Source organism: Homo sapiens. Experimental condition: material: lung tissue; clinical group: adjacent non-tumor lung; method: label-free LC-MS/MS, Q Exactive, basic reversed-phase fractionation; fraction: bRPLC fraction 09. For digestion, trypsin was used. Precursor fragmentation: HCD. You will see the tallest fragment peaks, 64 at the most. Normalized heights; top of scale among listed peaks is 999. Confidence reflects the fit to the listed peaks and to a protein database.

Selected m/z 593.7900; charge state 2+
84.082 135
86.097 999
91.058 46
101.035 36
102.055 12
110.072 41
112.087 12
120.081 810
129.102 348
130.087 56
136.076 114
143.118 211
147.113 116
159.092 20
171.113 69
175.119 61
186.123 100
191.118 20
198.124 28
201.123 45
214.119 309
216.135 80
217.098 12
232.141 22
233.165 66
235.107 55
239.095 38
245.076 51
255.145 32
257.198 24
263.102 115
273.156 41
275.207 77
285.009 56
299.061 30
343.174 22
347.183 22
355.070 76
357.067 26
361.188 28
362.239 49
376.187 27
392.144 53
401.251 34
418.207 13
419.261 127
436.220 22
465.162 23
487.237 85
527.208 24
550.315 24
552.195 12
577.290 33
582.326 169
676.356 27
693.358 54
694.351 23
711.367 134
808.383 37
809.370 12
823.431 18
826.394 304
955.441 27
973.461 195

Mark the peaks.
- y1, 147.113
- y2, 275.207
- y3, 362.239
- y4, 419.261
- y5, 582.326
- y6, 711.367
- y7, 826.394
- y8, 973.461
- y8++, 487.237
- b1, 101.035
- b2, 214.119
- b3, 361.188
- y1-H2O, 129.102
- y1-NH3, 130.087
- y2-H2O, 257.198
- y4-H2O, 401.251
- y6-H2O, 693.358
- y6-H2O++, 347.183
- y7-H2O, 808.383
- y7-NH3, 809.370
- b3-H2O, 343.174
- a2, 186.123
- internal SK-H2O, 198.124
- internal SK, 216.135
- internal FD-CO, 235.107
- internal DE, 245.076
- internal GSK-H2O, 255.145
- internal FD, 263.102
- internal GSK, 273.156
- internal LFD, 376.187
- internal FDE, 392.144
- internal YGSK, 436.220
- internal DEYG, 465.162
- imm. K-NH3, 84.082
- imm. L/I, 86.097
- imm. E, 102.055
- imm. F, 120.081
- imm. Y, 136.076

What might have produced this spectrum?
* [Carbamyl]-GLFDEYGSKK, 99%

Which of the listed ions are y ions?
y1, y2, y3, y4, y5, y6, y7 and y8.

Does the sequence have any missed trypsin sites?
Yes: after K9 (1 in all).

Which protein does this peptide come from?
Putative endoplasmin-like protein (HSP90B2P, Q58FF3), residues 53 to 62 (not unique: other genes encoding it, 1).

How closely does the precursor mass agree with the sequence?
The calculated m/z comes out at 593.7906, for an error of -1.0 ppm.